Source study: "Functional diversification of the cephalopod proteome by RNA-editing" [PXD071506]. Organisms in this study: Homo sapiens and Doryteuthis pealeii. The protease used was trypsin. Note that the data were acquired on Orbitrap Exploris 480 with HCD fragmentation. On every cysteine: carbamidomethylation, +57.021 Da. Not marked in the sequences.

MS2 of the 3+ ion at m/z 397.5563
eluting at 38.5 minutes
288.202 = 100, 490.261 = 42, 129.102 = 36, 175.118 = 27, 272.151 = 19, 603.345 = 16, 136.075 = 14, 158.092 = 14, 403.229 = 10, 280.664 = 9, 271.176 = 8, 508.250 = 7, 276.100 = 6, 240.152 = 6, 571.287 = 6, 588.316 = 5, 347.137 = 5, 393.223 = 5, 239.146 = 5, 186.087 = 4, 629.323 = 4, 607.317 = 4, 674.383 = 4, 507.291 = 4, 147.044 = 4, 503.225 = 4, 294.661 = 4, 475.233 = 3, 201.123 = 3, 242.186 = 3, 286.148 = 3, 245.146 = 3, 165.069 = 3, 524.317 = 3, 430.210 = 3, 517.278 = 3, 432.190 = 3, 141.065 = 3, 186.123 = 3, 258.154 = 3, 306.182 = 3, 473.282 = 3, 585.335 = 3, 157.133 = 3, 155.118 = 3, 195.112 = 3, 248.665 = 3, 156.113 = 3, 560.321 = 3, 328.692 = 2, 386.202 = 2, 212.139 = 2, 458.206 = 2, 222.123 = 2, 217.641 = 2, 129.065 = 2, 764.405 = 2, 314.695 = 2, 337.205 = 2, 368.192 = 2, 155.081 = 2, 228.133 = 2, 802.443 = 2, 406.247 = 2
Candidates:
* LKM(ox)QALSDLR	0.99
PTMs: oxidation on M3
Precursor mass error: -1.5 ppm
Explained intensity: 60%
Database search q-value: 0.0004
From protein: Non-muscle myosin II heavy chain (Q8SWQ7)
Neutral mass: 1189.647 Da
Fragment ions:
175.12 → y1 +R
288.20 → y2 +L
403.23 → y3 +D
490.26 → y4 +S
603.35 → y5 +L
674.38 → y6 +A
802.44 → y7 +Q
242.19 → b2 +LK
195.11 → b3++ +M(ox)
517.28 → b4 +Q
588.32 → b5 +A
294.66 → b5++
158.09 → y1-NH3
271.18 → y2-NH3
386.20 → y3-NH3
585.34 → y5-H2O
328.69 → y6-H2O++
524.32 → b5-CH4SO
571.29 → b5-NH3
286.15 → b5-NH3++
560.32 → a5
201.12 → int LS
276.10 → int M(ox)Q
347.14 → int M(ox)QA
475.23 → int KM(ox)QA